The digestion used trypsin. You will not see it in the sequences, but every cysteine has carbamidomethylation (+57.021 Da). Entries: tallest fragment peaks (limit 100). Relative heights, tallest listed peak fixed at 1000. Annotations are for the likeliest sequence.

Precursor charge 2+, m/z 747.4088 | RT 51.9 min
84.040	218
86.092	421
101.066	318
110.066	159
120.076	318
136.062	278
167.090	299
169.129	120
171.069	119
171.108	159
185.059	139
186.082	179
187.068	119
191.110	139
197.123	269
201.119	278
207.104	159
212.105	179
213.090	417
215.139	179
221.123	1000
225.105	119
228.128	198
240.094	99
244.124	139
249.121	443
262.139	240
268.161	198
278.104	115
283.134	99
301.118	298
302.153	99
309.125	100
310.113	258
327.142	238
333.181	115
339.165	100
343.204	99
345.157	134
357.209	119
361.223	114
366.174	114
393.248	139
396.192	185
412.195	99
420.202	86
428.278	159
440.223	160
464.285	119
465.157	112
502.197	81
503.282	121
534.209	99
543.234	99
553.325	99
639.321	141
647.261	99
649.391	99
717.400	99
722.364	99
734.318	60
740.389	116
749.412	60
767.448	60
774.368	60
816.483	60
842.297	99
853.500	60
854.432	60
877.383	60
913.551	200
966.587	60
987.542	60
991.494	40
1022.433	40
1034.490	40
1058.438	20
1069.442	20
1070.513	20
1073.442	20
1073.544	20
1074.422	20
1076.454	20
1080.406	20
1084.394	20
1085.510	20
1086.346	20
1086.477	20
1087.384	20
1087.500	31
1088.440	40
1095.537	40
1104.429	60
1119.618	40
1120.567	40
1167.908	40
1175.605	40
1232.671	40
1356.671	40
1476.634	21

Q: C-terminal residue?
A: Lysine, written K.

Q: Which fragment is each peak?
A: 262.14 -> y2 +DK; 503.28 -> y5 +AAV; 717.40 -> y7 +LT; 816.48 -> y8 +V; 913.55 -> y9 +P; 249.12 -> b2 +TF; 396.19 -> b3 +F; 1232.67 -> b12; 244.12 -> y2-H2O; 343.20 -> y3-H2O; 221.12 -> a2; 357.21 -> internal LTAA

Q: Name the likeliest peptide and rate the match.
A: TFFANPVLTAAVDK [99%]

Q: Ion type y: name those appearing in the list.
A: y2, y5, y7, y8 and y9.

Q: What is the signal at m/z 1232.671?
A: Ion: b12. m/z: 1232.671. Corresponds to the first 12 residues (TFFANPVLTAAV), charge 1+.